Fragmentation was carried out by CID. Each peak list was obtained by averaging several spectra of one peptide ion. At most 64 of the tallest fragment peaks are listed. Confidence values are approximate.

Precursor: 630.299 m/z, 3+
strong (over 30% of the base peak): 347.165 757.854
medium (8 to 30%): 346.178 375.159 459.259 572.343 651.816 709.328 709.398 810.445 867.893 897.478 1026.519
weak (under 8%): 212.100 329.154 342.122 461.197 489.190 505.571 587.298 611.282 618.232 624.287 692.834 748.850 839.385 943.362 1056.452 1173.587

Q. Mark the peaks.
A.
346.178 → y3 +GNR
459.259 → y4 +I
572.343 → y5 +I
709.398 → y6 +H
810.445 → y7 +T
897.478 → y8 +S
1026.519 → y9 +E
1173.587 → y10 +F
587.298 → y10++
651.816 → y11++ +E
709.328 → y12++ +D
757.854 → y13++ +P
839.385 → y14++ +Y
867.893 → y15++ +G
611.282 → y16+++ +P
212.100 → b3 +GPG
375.159 → b4 +Y
329.154 → y3-NH3
748.850 → y13-H2O++
347.165 → a4
624.287 → prec-H2O+++
342.122 → int(PDE)
489.190 → int(PDEF)
618.232 → int(PDEFE)

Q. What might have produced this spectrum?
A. GPGYPDEFESTHIIGNR (99%)